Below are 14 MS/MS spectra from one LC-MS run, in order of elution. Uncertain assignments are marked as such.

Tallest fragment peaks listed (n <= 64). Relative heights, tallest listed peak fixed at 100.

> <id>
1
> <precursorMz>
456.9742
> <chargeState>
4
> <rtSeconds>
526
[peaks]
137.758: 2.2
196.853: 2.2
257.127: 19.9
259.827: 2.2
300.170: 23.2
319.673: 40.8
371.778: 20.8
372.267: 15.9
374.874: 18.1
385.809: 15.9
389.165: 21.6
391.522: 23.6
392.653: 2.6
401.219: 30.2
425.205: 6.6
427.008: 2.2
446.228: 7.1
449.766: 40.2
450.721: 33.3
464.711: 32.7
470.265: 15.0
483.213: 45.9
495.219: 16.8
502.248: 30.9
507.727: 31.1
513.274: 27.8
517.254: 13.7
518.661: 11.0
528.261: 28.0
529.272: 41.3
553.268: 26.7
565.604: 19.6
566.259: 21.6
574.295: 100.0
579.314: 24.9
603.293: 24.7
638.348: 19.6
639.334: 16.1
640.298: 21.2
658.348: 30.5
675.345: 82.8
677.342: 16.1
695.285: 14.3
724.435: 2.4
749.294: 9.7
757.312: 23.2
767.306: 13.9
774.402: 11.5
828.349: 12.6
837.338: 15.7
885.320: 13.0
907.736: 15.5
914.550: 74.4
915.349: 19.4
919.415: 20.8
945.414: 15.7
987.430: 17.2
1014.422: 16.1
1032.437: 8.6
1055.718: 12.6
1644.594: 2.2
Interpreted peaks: 574.295 -> y6, 675.345 -> y7, 774.402 -> y8, 502.248 -> b5, 603.293 -> b6, 517.254 -> b17+++, 945.414 -> b10-H2O, 1032.437 -> b11-H2O, 566.259 -> b12-H2O++, 389.165 -> int(GHHG)
Best hit: LGHHGTGDSTSVTGGGKQQ picked at isotope +1
Confidence in the match: fairly confident
Modifications: none | Calculated monoisotopic mass: 1822.8558 Da | Intensity explained: 25% | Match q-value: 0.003 | Protein's organism: Chlamydomonas reinhardtii | Order not fixed by the main ion series: L1-G5, G7-S11, G14-K17

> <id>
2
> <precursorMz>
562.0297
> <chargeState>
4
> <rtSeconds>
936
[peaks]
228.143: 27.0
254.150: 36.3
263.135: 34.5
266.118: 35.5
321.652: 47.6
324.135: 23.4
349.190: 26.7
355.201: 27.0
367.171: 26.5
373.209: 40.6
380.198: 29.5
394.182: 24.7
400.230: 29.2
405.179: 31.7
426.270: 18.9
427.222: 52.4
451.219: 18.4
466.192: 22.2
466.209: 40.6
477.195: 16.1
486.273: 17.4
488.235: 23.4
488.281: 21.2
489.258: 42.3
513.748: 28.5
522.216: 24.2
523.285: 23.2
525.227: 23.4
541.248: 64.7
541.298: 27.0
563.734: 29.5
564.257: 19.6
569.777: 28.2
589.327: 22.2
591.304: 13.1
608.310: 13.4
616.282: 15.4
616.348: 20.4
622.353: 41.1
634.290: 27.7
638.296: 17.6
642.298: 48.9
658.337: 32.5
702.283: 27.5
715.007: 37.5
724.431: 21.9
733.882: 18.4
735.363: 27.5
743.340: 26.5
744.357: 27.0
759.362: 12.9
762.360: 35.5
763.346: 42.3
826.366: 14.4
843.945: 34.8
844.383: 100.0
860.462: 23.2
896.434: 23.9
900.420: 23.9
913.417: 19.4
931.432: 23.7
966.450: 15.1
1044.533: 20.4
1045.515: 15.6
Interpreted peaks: 541.248 -> y5, 642.298 -> y6, 321.652 -> y6++, 743.340 -> y7, 844.383 -> y8, 658.337 -> y13++, 466.209 -> b5, 634.290 -> b7, 762.360 -> b8, 826.366 -> y8-H2O, 513.748 -> y10-H2O++, 616.282 -> b7-H2O, 744.357 -> b8-H2O, 913.417 -> b10-NH3, 373.209 -> int(VTAT), 541.298 -> int(PAVTAT)
Best hit: AAHGEPAQPAVTATVTTTN[Deamidated]GGHR
Confidence in the match: leaning

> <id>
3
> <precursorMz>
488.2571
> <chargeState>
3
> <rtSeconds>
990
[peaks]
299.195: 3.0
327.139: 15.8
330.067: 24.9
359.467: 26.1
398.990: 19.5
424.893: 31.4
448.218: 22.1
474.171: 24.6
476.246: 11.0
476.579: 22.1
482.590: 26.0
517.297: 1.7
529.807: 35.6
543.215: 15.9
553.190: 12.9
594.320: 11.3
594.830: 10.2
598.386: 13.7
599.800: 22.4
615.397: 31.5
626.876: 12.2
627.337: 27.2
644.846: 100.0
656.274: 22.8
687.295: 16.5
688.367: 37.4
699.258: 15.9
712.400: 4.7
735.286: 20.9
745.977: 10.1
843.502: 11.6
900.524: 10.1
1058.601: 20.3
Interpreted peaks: 615.397 -> y5, 843.502 -> y7, 1058.601 -> y9, 529.807 -> y9++, 594.320 -> y10++, 644.846 -> y11++, 688.367 -> y12++, 735.286 -> b7, 482.590 -> parent-NH3+++
Best hit: SSTENTDLKQALR
Confidence in the match: confident
Modifications: none | Calculated monoisotopic mass: 1461.7423 Da | Intensity explained: 43% | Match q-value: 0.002 | Protein's organism: Chlamydomonas reinhardtii | Order not fixed by the main ion series: N5-T6, K9-R13

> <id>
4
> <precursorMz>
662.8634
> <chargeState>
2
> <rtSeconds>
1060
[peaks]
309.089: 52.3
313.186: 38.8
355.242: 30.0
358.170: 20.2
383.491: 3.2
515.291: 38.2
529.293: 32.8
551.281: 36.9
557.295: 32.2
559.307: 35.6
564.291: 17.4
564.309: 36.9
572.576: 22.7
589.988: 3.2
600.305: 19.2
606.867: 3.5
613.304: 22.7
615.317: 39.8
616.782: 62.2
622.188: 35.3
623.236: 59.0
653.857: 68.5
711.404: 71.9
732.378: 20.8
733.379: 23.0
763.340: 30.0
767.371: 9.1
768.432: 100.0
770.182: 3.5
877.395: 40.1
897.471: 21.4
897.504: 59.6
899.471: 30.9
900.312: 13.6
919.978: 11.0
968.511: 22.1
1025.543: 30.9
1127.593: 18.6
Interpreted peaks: 515.291 -> y5, 711.404 -> y7, 768.432 -> y8, 897.471 -> y9, 968.511 -> y10, 1025.543 -> y11, 557.295 -> b6, 529.293 -> a6, 653.857 -> parent-H2O++
Best hit: VVTGAEGPVPATAR
Confidence in the match: fairly confident
Modifications: none | Calculated monoisotopic mass: 1323.7147 Da | Intensity explained: 34% | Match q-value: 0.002 | Protein's organism: Chlamydomonas reinhardtii | Order not fixed by the main ion series: V1-T3, P8-V9, P10-R14

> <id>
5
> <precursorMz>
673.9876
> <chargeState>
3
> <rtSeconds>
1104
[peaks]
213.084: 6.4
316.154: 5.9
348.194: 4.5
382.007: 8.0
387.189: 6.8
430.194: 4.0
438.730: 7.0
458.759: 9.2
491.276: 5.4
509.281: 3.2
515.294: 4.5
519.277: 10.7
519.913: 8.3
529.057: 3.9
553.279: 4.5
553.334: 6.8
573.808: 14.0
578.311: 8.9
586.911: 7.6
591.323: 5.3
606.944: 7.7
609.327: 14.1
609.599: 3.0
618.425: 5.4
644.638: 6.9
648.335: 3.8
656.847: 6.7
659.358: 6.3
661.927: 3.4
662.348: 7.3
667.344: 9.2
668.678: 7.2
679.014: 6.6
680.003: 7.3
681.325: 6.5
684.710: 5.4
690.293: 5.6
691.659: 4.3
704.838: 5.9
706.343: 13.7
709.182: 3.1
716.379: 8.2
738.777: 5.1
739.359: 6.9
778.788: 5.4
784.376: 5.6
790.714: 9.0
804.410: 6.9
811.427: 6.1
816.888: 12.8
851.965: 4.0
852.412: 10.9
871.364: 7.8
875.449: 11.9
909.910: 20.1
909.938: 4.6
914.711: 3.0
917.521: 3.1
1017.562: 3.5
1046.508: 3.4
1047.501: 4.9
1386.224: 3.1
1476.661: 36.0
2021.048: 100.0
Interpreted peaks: 681.325 -> y12++, 1476.661 -> y13, 816.888 -> y15++, 852.412 -> y16++, 909.910 -> y17++, 606.944 -> y17+++, 644.638 -> y18+++, 316.154 -> b3, 387.189 -> b4
Best hit: SIDAGVDASDDQQDITRGR picked at isotope +1
Confidence in the match: fairly confident
Modifications: none | Calculated monoisotopic mass: 2017.9301 Da | Intensity explained: 20% | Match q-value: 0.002 | Order not fixed by the main ion series: G5-V6, A8-R19

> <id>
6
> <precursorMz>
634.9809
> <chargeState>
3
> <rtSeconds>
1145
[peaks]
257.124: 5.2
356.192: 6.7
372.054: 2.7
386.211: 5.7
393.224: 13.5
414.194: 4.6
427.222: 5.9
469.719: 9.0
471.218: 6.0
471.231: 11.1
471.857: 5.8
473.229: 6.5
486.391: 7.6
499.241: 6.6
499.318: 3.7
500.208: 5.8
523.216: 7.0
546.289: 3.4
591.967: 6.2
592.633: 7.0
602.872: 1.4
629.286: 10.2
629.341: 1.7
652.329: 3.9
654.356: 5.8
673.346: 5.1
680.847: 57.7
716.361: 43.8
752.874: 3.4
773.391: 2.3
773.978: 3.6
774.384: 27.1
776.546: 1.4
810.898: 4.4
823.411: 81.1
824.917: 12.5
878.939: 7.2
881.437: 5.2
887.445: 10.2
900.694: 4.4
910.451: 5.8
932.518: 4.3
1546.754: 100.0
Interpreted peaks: 652.329 -> y12++, 680.847 -> y13++, 716.361 -> y14++, 1546.754 -> y15, 823.411 -> y16++, 887.445 -> y17++, 257.124 -> b3, 356.192 -> b4, 471.218 -> b5
Best hit: GAQVDAGVDDATLRPSSSR picked at isotope +1
Confidence in the match: fairly confident
Modifications: none | Calculated monoisotopic mass: 1900.9239 Da | Intensity explained: 59% | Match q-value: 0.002 | Protein's organism: Chlamydomonas reinhardtii | Order not fixed by the main ion series: G1-A2, V8-R19

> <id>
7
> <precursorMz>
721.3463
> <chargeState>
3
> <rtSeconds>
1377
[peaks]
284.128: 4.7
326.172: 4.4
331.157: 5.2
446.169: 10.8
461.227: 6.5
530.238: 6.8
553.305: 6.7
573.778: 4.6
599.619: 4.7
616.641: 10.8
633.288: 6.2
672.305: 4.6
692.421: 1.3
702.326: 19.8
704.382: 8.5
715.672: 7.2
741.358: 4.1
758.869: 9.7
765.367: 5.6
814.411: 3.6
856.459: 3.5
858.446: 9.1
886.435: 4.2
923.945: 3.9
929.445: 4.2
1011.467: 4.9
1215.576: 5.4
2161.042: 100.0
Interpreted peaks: 573.778 -> y10++, 702.326 -> y12++, 758.869 -> y13++, 858.446 -> y15++, 923.945 -> y16++, 446.169 -> b4, 886.435 -> b8, 1215.576 -> b11, 765.367 -> b14++, 929.445 -> b17++, 814.411 -> y14-NH3++, 741.358 -> b7-NH3
Best hit: NAEMAKLQEEASARAEQER picked at isotope +1
Confidence in the match: fairly confident
Modifications: none | Calculated monoisotopic mass: 2160.0229 Da | Intensity explained: 31% | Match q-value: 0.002 | Protein's organism: Chlamydomonas reinhardtii | Order not fixed by the main ion series: N1-E3, A5-K6, E10-A11, S12-R14, A15-Q17, E18-R19

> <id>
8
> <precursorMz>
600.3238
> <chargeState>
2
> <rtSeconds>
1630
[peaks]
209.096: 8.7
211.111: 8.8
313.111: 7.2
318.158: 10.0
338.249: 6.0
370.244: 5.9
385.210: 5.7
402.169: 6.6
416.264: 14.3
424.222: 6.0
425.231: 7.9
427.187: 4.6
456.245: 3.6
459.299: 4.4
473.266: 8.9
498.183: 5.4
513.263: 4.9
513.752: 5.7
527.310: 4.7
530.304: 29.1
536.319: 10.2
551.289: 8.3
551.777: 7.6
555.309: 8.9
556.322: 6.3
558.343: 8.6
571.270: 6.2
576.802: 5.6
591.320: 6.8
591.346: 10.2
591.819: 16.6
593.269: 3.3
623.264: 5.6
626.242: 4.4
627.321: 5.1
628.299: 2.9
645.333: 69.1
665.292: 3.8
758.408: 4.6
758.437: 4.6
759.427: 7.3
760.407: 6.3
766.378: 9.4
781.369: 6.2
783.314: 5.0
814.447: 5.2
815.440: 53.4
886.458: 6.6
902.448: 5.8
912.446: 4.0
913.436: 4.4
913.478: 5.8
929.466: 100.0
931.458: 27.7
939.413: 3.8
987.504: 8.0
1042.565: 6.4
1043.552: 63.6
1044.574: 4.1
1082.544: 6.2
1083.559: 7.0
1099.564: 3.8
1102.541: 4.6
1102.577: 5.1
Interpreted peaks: 416.264 -> y4, 530.304 -> y5, 645.333 -> y6, 815.440 -> y8, 1043.552 -> y10, 385.210 -> b4, 912.446 -> b10, 627.321 -> y6-H2O, 913.436 -> y9-NH3, 424.222 -> b5-H2O, 766.378 -> b8-H2O, 591.320 -> parent-H2O++
Best hit: VGLN[Deamidated]GIDNGAIR
Confidence in the match: confident
Modifications: deamidation on N4 | Calculated monoisotopic mass: 1198.6306 Da | Intensity explained: 38% | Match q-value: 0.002 | Protein's organism: Chlamydomonas reinhardtii | Order not fixed by the main ion series: V1-G2, L3-N4, G5-I6, G9-A10, I11-R12

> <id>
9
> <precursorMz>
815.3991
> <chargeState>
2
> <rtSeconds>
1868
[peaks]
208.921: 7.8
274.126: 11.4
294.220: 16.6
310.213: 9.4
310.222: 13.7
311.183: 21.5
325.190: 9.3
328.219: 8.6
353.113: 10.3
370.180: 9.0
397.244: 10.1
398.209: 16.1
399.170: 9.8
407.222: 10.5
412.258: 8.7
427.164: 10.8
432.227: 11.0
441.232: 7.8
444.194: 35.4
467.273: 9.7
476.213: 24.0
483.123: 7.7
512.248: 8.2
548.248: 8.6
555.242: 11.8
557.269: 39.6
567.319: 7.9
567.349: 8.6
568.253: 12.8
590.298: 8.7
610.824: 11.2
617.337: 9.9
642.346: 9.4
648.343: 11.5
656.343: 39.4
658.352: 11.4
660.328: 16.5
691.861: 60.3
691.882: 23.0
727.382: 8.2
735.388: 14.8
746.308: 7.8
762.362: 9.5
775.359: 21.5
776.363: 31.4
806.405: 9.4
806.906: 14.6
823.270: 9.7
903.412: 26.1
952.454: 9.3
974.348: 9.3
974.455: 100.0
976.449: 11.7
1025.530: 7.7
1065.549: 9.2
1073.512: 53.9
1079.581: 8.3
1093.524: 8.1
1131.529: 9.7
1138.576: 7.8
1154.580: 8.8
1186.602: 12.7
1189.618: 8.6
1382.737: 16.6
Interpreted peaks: 476.213 -> y4, 660.328 -> y6, 775.359 -> y7, 903.412 -> y8, 974.455 -> y9, 1073.512 -> y10, 1186.602 -> y11, 1382.737 -> y13, 691.861 -> y13++, 735.388 -> y14++, 444.194 -> b4, 557.269 -> b5, 656.343 -> b6, 727.382 -> b7, 1154.580 -> b11, 952.454 -> b9-H2O, 806.405 -> parent-H2O++, 310.213 -> int(PVL), 397.244 -> int(SPVL), 412.258 -> int(LVAQ), 806.906 -> parent-H2O++ isotope
Best hit: C[Carbamidomethyl]SPVLVAQDAIN[Deamidated]DAR
Confidence in the match: fairly confident
Modifications: carbamidomethylation on C1 and deamidation on N12 | Calculated monoisotopic mass: 1628.7828 Da | Intensity explained: 53% | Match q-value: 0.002 | Protein's organism: Chlamydomonas reinhardtii | Order not fixed by the main ion series: P3-V4, A10-I11, N12-R15

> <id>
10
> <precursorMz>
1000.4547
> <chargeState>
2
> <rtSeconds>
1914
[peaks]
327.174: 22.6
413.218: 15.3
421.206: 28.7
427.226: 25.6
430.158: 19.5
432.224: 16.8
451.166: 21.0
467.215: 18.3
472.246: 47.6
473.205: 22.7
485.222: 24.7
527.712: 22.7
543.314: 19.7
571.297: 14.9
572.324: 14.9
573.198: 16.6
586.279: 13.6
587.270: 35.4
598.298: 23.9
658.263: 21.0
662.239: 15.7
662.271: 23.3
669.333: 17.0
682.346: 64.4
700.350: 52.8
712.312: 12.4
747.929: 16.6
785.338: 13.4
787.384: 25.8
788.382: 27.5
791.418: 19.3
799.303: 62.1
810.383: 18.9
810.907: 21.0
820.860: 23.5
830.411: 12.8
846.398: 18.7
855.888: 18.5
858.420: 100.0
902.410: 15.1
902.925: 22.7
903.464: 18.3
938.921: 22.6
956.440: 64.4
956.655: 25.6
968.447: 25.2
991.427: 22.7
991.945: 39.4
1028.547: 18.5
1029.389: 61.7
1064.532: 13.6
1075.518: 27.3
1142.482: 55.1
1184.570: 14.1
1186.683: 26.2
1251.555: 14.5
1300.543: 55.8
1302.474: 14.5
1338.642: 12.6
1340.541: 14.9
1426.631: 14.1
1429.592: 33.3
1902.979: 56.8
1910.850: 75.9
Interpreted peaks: 662.239 -> y6, 799.303 -> y7, 1029.389 -> y9, 1142.482 -> y10, 1300.543 -> y12, 1429.592 -> y13, 472.246 -> b5, 700.350 -> b7, 787.384 -> b8, 858.420 -> b9, 1338.642 -> b13, 855.888 -> b16++, 1910.850 -> b18, 682.346 -> b7-H2O, 991.427 -> parent-H2O++, 991.945 -> parent-NH3++, 573.198 -> int(PDC[Carbamidomethyl]AE)
Best hit: IGTAEVESALTEHPDC[Carbamidomethyl]AEA
Confidence in the match: confident
Modifications: carbamidomethylation on C16 | Calculated monoisotopic mass: 1998.8841 Da | Intensity explained: 43% | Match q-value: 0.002 | Protein's organism: Chlamydomonas reinhardtii | Order not fixed by the main ion series: I1-E5, T11-E12, P14-C16, A17-E18

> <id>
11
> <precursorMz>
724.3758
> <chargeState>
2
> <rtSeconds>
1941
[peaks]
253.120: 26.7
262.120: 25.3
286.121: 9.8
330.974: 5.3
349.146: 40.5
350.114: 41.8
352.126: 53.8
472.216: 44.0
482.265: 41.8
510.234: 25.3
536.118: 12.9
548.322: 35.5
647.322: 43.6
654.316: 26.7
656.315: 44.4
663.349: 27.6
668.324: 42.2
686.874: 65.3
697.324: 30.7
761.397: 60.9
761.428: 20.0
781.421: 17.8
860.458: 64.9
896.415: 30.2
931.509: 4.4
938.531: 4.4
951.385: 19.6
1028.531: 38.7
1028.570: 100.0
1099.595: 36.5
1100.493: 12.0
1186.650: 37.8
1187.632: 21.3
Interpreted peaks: 761.397 -> y7, 860.458 -> y8, 931.509 -> y9, 1028.570 -> y10, 1099.595 -> y11, 1186.650 -> y12, 262.120 -> b2, 349.146 -> b3
Best hit: NFSAPAVVDGEITK
Confidence in the match: fairly confident
Modifications: none | Calculated monoisotopic mass: 1446.7355 Da | Intensity explained: 33% | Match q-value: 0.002 | Protein's organism: Chlamydomonas reinhardtii | Order not fixed by the main ion series: N1-F2, V8-K14

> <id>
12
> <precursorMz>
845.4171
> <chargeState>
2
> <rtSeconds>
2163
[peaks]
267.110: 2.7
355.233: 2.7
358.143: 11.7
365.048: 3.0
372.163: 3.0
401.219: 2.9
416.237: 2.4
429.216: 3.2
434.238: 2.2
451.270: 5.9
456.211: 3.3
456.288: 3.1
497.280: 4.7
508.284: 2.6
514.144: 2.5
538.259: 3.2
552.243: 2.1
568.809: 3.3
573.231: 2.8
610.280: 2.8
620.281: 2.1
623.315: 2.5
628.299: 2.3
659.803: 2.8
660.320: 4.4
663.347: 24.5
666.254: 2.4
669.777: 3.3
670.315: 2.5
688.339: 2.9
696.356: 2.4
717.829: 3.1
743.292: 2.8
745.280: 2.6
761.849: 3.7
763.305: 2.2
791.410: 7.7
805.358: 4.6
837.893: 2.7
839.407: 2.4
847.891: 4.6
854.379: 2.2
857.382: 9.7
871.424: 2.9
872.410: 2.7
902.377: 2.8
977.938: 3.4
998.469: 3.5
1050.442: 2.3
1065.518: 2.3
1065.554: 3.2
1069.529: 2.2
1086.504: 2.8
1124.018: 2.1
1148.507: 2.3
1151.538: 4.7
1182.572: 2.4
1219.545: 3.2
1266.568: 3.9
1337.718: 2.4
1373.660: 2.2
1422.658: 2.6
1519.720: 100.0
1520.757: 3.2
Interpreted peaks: 451.270 -> y3, 663.347 -> y5, 791.410 -> y6, 1151.538 -> y9, 1266.568 -> y10, 1422.658 -> y12, 1519.720 -> y13, 434.238 -> y3-NH3, 456.211 -> int(PGVN[Deamidated]S)
Best hit: AVPGVN[Deamidated]SSWQPDYIR
Confidence in the match: confident
Modifications: deamidation on N6 | Calculated monoisotopic mass: 1688.8158 Da | Intensity explained: 47% | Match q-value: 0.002 | Protein's organism: Chlamydomonas reinhardtii | Order not fixed by the main ion series: A1-V2, G4-V5, S7-W9, P11-D12, Y13-R15

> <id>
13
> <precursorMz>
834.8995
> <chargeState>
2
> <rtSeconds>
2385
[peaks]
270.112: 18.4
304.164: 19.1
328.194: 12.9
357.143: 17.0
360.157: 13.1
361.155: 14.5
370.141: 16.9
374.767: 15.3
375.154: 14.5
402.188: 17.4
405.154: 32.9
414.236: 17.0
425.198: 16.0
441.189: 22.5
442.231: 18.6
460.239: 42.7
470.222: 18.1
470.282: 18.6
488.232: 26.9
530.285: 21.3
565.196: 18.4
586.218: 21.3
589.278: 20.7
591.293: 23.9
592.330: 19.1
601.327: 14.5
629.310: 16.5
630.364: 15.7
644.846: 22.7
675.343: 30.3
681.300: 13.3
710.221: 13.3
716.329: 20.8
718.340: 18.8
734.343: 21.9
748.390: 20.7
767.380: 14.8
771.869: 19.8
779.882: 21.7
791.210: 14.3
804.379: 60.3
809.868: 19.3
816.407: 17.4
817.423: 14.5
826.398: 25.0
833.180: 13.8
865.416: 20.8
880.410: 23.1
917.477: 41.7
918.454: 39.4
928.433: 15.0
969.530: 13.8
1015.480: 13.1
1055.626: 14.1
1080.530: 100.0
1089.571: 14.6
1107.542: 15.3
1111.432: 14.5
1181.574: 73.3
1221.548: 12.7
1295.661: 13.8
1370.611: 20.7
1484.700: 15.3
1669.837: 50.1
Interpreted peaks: 304.164 -> y2, 675.343 -> y5, 804.379 -> y6, 1080.530 -> y8, 1181.574 -> y9, 591.293 -> y9++, 375.154 -> b4, 488.232 -> b5, 270.112 -> b3-H2O, 357.143 -> b4-H2O, 470.222 -> b5-H2O, 734.343 -> b7-H2O, 826.398 -> parent-NH3++
Best hit: EGTSITYLEELEER
Confidence in the match: fairly confident
Modifications: none | Calculated monoisotopic mass: 1667.7890 Da | Intensity explained: 31% | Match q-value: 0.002 | Protein's organism: Chlamydomonas reinhardtii | Order not fixed by the main ion series: E1-S4, Y7-L8, E10-E12, E13-R14

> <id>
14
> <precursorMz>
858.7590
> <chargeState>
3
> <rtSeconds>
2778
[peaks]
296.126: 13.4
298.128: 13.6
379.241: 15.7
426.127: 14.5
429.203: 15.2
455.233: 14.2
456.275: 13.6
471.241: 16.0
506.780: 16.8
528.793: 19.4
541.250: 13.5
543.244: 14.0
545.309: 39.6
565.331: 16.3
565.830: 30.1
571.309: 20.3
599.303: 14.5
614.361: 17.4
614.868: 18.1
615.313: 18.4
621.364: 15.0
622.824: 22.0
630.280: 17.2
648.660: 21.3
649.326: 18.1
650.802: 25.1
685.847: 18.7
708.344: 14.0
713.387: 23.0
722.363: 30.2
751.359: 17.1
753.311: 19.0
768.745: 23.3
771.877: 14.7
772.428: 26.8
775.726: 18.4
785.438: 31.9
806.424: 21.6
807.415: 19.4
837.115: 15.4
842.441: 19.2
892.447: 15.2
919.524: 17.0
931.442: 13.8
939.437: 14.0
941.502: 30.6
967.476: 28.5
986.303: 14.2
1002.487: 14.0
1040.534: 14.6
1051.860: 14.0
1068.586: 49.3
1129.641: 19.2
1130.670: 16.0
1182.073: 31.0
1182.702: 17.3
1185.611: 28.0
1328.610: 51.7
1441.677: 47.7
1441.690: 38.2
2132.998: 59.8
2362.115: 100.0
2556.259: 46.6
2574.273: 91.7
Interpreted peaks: 545.309 -> y5, 1068.586 -> y10, 931.442 -> y17++, 1002.487 -> y19++, 2132.998 -> y20, 2362.115 -> y23, 571.309 -> b6, 713.387 -> b8, 842.441 -> b9, 941.502 -> b10, 2574.273 -> parent
Best hit: IVSAAEAAEVLDAEDGPQQIAAEVR and a sodium ion in place of a proton (+21.982 Da), position not fixed by the fragments
Confidence in the match: tentative

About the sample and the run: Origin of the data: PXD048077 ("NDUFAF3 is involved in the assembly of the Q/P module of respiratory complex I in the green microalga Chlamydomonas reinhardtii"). Material from Chlamydomonas reinhardtii was analysed. Sample conditions: material: purified mitochondria; extract: immunoprecipitation eluate. Enzyme: trypsin. Analysis was carried out on Q Exactive.